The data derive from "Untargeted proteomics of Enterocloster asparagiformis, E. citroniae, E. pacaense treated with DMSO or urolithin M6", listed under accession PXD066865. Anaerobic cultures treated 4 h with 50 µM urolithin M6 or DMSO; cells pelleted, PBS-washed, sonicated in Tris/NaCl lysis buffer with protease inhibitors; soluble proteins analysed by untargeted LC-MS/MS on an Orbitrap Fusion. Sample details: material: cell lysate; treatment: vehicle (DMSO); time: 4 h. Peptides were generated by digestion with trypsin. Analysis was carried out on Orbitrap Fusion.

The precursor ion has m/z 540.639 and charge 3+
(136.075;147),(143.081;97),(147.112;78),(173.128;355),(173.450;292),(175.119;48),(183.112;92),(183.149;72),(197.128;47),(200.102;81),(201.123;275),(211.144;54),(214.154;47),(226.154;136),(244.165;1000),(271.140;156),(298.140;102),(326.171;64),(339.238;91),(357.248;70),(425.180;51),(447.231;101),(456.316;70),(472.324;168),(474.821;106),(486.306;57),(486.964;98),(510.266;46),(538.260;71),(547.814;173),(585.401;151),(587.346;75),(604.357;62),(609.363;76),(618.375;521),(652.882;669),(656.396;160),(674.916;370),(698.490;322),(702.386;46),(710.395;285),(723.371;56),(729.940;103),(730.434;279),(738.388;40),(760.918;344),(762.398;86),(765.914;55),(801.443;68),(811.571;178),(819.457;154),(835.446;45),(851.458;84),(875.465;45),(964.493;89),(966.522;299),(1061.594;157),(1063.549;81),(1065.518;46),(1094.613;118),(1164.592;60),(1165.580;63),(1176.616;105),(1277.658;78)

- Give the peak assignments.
  y1 147.112
y2 244.165
y3 357.248
y4 456.316
y6 656.396
y7 819.457
y8 966.522
y9 1094.613
y9++ 547.814
y10++ 604.357
y11++ 652.882
y12++ 710.395
y13++ 760.918
b2 201.123
b7 801.443
b10 1164.592
y2-H2O 226.154
y3-H2O 339.238
b2-H2O 183.112
b3-H2O 298.140
a2 173.128
int. PL-CO 183.149
int. PL 211.144
int. DPL 326.171
int. PLKF 486.306
int. KFYA 510.266
imm. Y 136.075

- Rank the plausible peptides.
  VTDPLKFYAEVIPK [99%]
Likely also present: AAQIGTEHILIAILR/3 at m/z 540.33, with b2 143.081, y1 175.119, b3 271.140, y4 472.324, y6 698.490, y7 811.571